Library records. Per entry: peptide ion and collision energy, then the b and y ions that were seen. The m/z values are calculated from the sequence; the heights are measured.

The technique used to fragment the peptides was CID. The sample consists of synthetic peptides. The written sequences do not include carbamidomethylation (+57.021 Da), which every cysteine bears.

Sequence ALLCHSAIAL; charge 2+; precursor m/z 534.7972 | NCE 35
> 469.250 | 999 b9^2
> 866.455 | 817 b8
> 937.492 | 322 b9
> 203.139 | 233 y2
> 433.731 | 168 b8^2
> 753.371 | 168 b7
> 884.466 | 82 y8
> 442.737 | 73 y8^2
> 771.382 | 46 y7
> 316.223 | 44 y3
> 185.128 | 39 b2
> 611.351 | 16 y6
> 682.334 | 16 b6
> 595.302 | 15 b5
> 298.155 | 13 b5^2
> 298.213 | 13 b3
> 377.189 | 13 b7^2
> 499.279 | 10 y9^2
> 474.292 | 8 y5
> 458.243 | 6 b4
> 387.260 | 5 y4
> 341.671 | 1 b6^2
> 386.195 | 1 y7^2
> 306.179 | 1 y6^2
> 997.550 | 1 y9

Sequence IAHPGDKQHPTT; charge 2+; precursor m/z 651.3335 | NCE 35
> 980.480 | 999 y9
> 559.273 | 619 y10^2
> 984.501 | 602 b9
> 322.187 | 499 b3
> 591.289 | 353 b6
> 591.804 | 353 b11^2
> 318.166 | 245 y3
> 711.378 | 213 y6
> 490.743 | 147 y9^2
> 541.281 | 111 b10^2
> 583.283 | 107 y5
> 883.427 | 87 y8
> 492.754 | 76 b9^2
> 594.791 | 42 y11^2
> 719.383 | 38 b7
> 455.225 | 31 y4
> 847.442 | 31 b8
> 826.405 | 15 y7
> 476.262 | 13 b5
> 1117.538 | 12 y10
> 419.240 | 9 b4
> 221.113 | 9 y2
> 442.217 | 5 y8^2
> 185.128 | 4 b2
> 413.706 | 3 y7^2
> 296.148 | 2 b6^2
> 424.225 | 1 b8^2
> 360.195 | 1 b7^2
> 1188.576 | 1 y11

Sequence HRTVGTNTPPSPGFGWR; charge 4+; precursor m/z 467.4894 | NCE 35
> 574.794 | 999 b11^2
> 360.185 | 700 y6^2
> 434.890 | 437 b13^3
> 418.220 | 269 y3
> 565.288 | 262 y4
> 383.701 | 245 b7^2
> 452.227 | 245 y8^2
> 622.310 | 245 y5
> 651.831 | 216 b13^2
> 652.353 | 216 b6
> 434.225 | 212 b8^2
> 719.362 | 184 y6
> 483.913 | 134 b14^3
> 623.320 | 129 b12^2
> 415.883 | 116 b12^3
> 283.148 | 94 y4^2
> 322.170 | 87 b9^3
> 500.754 | 84 y9^2
> 482.752 | 67 b9^2
> 354.521 | 63 b10^3
> 502.920 | 46 b15^3
> 608.299 | 45 y11^2
> 531.278 | 41 b10^2
> 403.701 | 40 y7^2
> 294.167 | 27 b2
> 494.283 | 27 b4
> 551.277 | 22 y10^2
> 551.305 | 22 b5
> 577.297 | 20 y16^3
> 175.119 | 19 y1
> 725.365 | 17 b14^2
> 311.658 | 13 y5^2
> 276.156 | 13 b5^2
> 806.394 | 12 y7
> 903.447 | 10 y8
> 787.392 | 9 y15^2
> 218.122 | 7 b6^3
> 753.876 | 7 b15^2
> 289.819 | 7 b8^3
> 247.645 | 7 b4^2
> 766.395 | 7 b7
> 687.333 | 6 y13^2
> 209.614 | 4 y3^2
> 256.137 | 3 b7^3
> 867.443 | 3 b8
> 184.440 | 2 b5^3
> 181.103 | 1 y2^2
> 165.433 | 1 b4^3

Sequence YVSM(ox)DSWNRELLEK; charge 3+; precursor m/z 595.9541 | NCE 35
> 762.362 | 999 y12^2
> 811.896 | 98 y13^2
> 263.139 | 84 b2
> 587.814 | 78 y9^2
> 718.846 | 42 y11^2
> 578.248 | 29 b9^2
> 645.328 | 26 y10^2
> 350.171 | 11 b3
> 820.375 | 11 b13^2
> 612.233 | 11 b5
> 544.298 | 9 y8^2
> 699.265 | 8 b6
> 699.311 | 8 b11^2
> 276.155 | 7 y2
> 497.206 | 6 b4
> 451.259 | 6 y7^2
> 755.853 | 4 b12^2
> 642.769 | 4 b10^2
> 316.187 | 4 y5^2
> 389.239 | 4 y3
> 394.237 | 3 y6^2
> 631.366 | 3 y5
> 787.467 | 3 y6
> 251.665 | 2 y4^2
> 1174.621 | 1 y9
> 885.345 | 1 b7
> 901.510 | 1 y7
> 195.123 | 1 y3^2
> 1087.589 | 1 y8
> 1284.531 | 1 b10
> 1155.489 | 1 b9
> 999.388 | 1 b8
> 1523.716 | 1 y12
> 1289.648 | 1 y10

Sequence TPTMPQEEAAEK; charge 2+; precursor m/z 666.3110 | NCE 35
> 901.426 | 999 y8
> 451.217 | 264 y8^2
> 615.787 | 193 y11^2
> 431.196 | 122 b4
> 1032.467 | 117 y9
> 1133.514 | 107 y10
> 300.155 | 45 b3
> 418.230 | 34 y4
> 199.108 | 29 b2
> 547.272 | 27 y5
> 1185.509 | 24 b11
> 676.315 | 22 y6
> 516.737 | 20 y9^2
> 804.373 | 19 y7
> 567.261 | 17 y10^2
> 914.392 | 16 b8
> 656.307 | 16 b6
> 1056.467 | 15 b10
> 785.350 | 12 b7
> 276.155 | 12 y2
> 347.193 | 10 y3
> 985.430 | 8 b9
> 528.249 | 8 b5
> 1230.567 | 3 y11
> 402.690 | 2 y7^2

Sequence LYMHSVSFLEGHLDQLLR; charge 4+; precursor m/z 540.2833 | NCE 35
> 627.993 | 999 y16^3
> 682.347 | 479 y17^3
> 597.336 | 450 y10^2
> 714.386 | 438 y12^2
> 476.272 | 246 y8^2
> 476.593 | 246 y12^3
> 670.870 | 223 y11^2
> 447.582 | 162 y11^3
> 447.761 | 162 y7^2
> 398.559 | 111 y10^3
> 584.313 | 64 y15^3
> 277.155 | 60 b2
> 644.373 | 59 y5
> 483.231 | 58 b8^2
> 807.436 | 57 y14^2
> 731.354 | 53 b6
> 409.697 | 44 b7^2
> 965.455 | 42 b8
> 818.387 | 41 b7
> 529.346 | 41 y4
> 366.181 | 40 b6^2
> 757.457 | 40 y6
> 401.287 | 29 y3
> 467.892 | 28 b12^3
> 604.294 | 27 b10^2
> 701.335 | 24 b12^2
> 879.419 | 23 b15^2
> 288.203 | 22 y2
> 662.005 | 16 b17^3
> 632.286 | 16 b5
> 505.587 | 15 b13^3
> 175.119 | 9 y1
> 379.232 | 9 y6^2
> 509.616 | 9 y13^3
> 763.920 | 9 y13^2
> 815.390 | 8 b14^2
> 875.965 | 8 y15^2
> 316.647 | 7 b5^2
> 951.537 | 7 y8
> 545.254 | 6 b4
> 408.195 | 5 b3
> 201.147 | 5 y3^2
> 624.310 | 5 b16^3
> 894.516 | 5 y7
> 586.615 | 5 b15^3
> 322.690 | 3 y5^2
> 1078.539 | 3 b9
> 360.865 | 2 y9^3
> 273.131 | 2 b4^2
> 265.176 | 2 y4^2
> 317.851 | 1 y8^3
> 543.929 | 1 b14^3
> 992.503 | 1 b17^2
> 941.486 | 1 y16^2
> 540.793 | 1 y9^2
> 1023.017 | 1 y17^2
> 1080.580 | 1 y9

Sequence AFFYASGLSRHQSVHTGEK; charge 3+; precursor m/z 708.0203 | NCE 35
> 797.408 | 999 y15^2
> 878.940 | 910 y16^2
> 761.890 | 668 y14^2
> 988.474 | 292 b18^2
> 689.863 | 251 y12^2
> 718.374 | 220 y13^2
> 683.339 | 218 b12^2
> 633.321 | 201 y11^2
> 670.352 | 126 y6
> 600.282 | 104 b5
> 757.384 | 103 y7
> 366.181 | 94 b3
> 944.451 | 94 b9
> 885.442 | 93 y8
> 589.805 | 84 y10^2
> 619.309 | 76 b11^2
> 571.283 | 66 y5
> 219.113 | 63 b2
> 434.225 | 58 y4
> 726.855 | 49 b13^2
> 529.245 | 47 b4
> 895.442 | 47 b16^2
> 511.754 | 45 y9^2
> 776.389 | 45 b14^2
> 857.419 | 42 b8
> 744.335 | 42 b7
> 1022.501 | 26 y9
> 1100.552 | 26 b10
> 333.177 | 23 y3
> 443.225 | 17 y8^2
> 1237.611 | 14 b11
> 379.196 | 13 y7^2
> 276.155 | 11 y2
> 1178.603 | 7 y10
> 286.145 | 6 y5^2
> 1265.635 | 4 y11
> 1365.670 | 4 b12

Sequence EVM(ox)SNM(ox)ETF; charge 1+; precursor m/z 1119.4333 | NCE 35
> 891.322 | 999 y7
> 954.354 | 953 b8
> 853.307 | 521 b7
> 724.264 | 350 b6
> 744.287 | 337 y6
> 543.212 | 178 y4
> 657.255 | 175 y5
> 577.229 | 67 b5
> 376.154 | 44 b3
> 463.186 | 16 b4
> 990.391 | 15 y8
> 396.177 | 12 y3

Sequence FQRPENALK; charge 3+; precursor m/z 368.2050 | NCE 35
> 478.270 | 999 y8^2
> 478.751 | 999 b8^2
> 414.240 | 765 y7^2
> 422.209 | 148 b7^2
> 276.134 | 102 b2
> 336.190 | 56 y6^2
> 147.113 | 51 y1
> 843.411 | 30 b7
> 216.621 | 29 b3^2
> 445.277 | 28 y4
> 329.669 | 27 b5^2
> 432.235 | 23 b3
> 386.690 | 23 b6^2
> 260.197 | 22 y2
> 671.372 | 20 y6
> 331.234 | 19 y3
> 574.320 | 7 y5
> 827.473 | 6 y7
> 166.121 | 5 y3^2
> 658.331 | 5 b5
> 772.374 | 4 b6
> 223.142 | 3 y4^2
> 265.148 | 1 b4^2
> 529.288 | 1 b4

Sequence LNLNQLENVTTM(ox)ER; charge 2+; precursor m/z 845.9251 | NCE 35
> 653.292 | 999 y5
> 995.446 | 657 y8
> 866.404 | 563 y7
> 1108.530 | 437 y9
> 732.362 | 354 y12^2
> 1038.558 | 344 b9
> 552.245 | 342 y4
> 752.361 | 224 y6
> 1350.632 | 194 y11
> 696.404 | 179 b6
> 1236.589 | 165 y10
> 825.446 | 164 b7
> 583.320 | 149 b5
> 451.197 | 143 y3
> 1139.605 | 112 b10
> 304.162 | 80 y2
> 789.383 | 73 y13^2
> 939.489 | 64 b8
> 1516.731 | 59 b13
> 1387.689 | 55 b12
> 1240.653 | 47 b11
> 675.820 | 45 y11^2
> 341.218 | 41 b3
> 455.261 | 35 b4
> 618.798 | 29 y10^2
> 1463.716 | 23 y12
> 498.227 | 7 y8^2

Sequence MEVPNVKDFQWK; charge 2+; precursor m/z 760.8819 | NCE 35
> 581.306 | 999 y9^2
> 630.840 | 713 y10^2
> 1161.605 | 445 y9
> 608.319 | 196 y4
> 851.441 | 119 y6
> 261.090 | 118 b2
> 913.445 | 101 b8
> 723.346 | 97 y5
> 1188.572 | 62 b10
> 360.159 | 56 b3
> 333.192 | 51 y2
> 1064.552 | 50 y8
> 950.509 | 47 y7
> 670.323 | 43 b6
> 1374.651 | 38 b11
> 695.362 | 32 y11^2
> 532.780 | 29 y8^2
> 1260.674 | 26 y10
> 571.254 | 13 b5
> 1060.513 | 13 b9
> 687.829 | 12 b11^2
> 461.251 | 9 y3
> 457.212 | 7 b4
> 457.226 | 7 b8^2
> 798.418 | 6 b7
> 594.790 | 6 b10^2
> 1389.716 | 4 y11
> 530.760 | 3 b9^2
> 426.224 | 1 y6^2

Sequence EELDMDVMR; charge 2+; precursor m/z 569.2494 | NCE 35
> 520.255 | 999 y4
> 306.159 | 674 y2
> 766.322 | 607 y6
> 651.295 | 594 y5
> 440.207 | 422 y7^2
> 405.228 | 358 y3
> 879.406 | 253 y7
> 175.119 | 119 y1
> 259.092 | 90 b2
> 326.151 | 65 y5^2
> 963.380 | 56 b8
> 487.203 | 42 b4
> 372.177 | 37 b3
> 1008.449 | 35 y8
> 733.271 | 29 b6
> 618.244 | 25 b5
> 832.339 | 23 b7
> 383.665 | 5 y6^2

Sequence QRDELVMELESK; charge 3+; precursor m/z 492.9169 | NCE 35
> 736.355 | 999 y6
> 368.681 | 764 y6^2
> 371.198 | 699 b6^2
> 642.321 | 589 b5
> 605.314 | 507 y5
> 741.389 | 453 b6
> 476.271 | 298 y4
> 436.718 | 254 b7^2
> 622.303 | 235 b10^2
> 418.215 | 204 y7^2
> 321.664 | 177 b5^2
> 363.187 | 147 y3
> 557.782 | 127 b9^2
> 234.145 | 127 y2
> 501.240 | 126 b8^2
> 835.423 | 101 y7
> 529.237 | 83 b4
> 665.819 | 79 b11^2
> 872.429 | 29 b7
> 303.161 | 27 y5^2
> 400.194 | 26 b3
> 147.113 | 24 y1
> 539.278 | 16 y9^2
> 285.167 | 13 b2
> 265.122 | 13 b4^2
> 1001.472 | 9 b8
> 200.601 | 5 b3^2
> 143.087 | 5 b2^2
> 182.097 | 4 y3^2
> 238.639 | 3 y4^2
> 1114.556 | 1 b9
> 948.507 | 1 y8
> 1077.550 | 1 y9